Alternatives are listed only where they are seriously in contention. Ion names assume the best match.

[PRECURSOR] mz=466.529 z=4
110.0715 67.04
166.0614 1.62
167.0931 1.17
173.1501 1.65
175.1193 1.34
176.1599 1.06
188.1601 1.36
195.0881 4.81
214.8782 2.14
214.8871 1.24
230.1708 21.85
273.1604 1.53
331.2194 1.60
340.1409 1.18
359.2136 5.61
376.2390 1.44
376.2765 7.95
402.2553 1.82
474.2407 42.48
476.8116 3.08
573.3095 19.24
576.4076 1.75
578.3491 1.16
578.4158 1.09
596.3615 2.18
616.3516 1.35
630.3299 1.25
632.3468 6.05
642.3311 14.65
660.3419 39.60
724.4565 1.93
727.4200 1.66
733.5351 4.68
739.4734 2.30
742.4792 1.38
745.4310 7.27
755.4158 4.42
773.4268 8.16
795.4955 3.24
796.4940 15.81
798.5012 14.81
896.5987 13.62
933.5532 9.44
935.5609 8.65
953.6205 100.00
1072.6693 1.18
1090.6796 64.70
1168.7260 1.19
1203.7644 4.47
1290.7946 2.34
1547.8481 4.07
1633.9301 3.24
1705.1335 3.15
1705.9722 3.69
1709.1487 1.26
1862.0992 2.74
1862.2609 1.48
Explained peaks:
y1 +K[TMT6plex]: 376.2765
y2 +K[TMT6plex]: 733.5351
y3 +Y: 896.5987
y4 +G: 953.6205
y5 +H: 1090.6796
y6 +L: 1203.7644
y7 +S: 1290.7946
b1 +[TMT6plex]-E: 359.2136
b2 +D: 474.2407
b3 +V: 573.3095
b4 +S: 660.3419
b5 +L: 773.4268
b4-H2O: 642.3311
b5-H2O: 755.4158
a1: 331.2194
a4: 632.3468
a5: 745.4310
HG-CO internal: 167.0931
HG internal: 195.0881
GYK[TMT6plex] internal: 578.3491
Imm-H: 110.0715
tag ion: 230.1708
Candidates, best first:
1. [TMT6plex]-EDVSLHGYK[TMT6plex]K[TMT6plex] - 0.99
Molecular formula: C76[13C]12H142N17[15N]3O23; Intensity explained: 80%; Bonds covered: 9 of 9; Protein match: Twinfilin-1 (TWF1, Q12792); Neutral mass: 1862.087 Da; Residues whose order the peaks leave open: none

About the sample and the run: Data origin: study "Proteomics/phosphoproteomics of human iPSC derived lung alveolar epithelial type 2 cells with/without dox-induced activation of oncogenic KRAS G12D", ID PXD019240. Sample organism: Homo sapiens. Conditions of this sample: strain: iPSC line with NKX2-1 GFP and SFTPC tdTomato reporters; material: iPSC-derived alveolar epithelial type 2 cells; genotype: doxycycline-inducible KRAS G12D in AAVS1; extract: whole proteome; tmt mix: doxycycline vs vehicle. The protease here was trypsin. The instrument used was Q Exactive HF-X. The peak lists were processed by MaxQuant, which moves fragments of known charge to their 1+ m/z.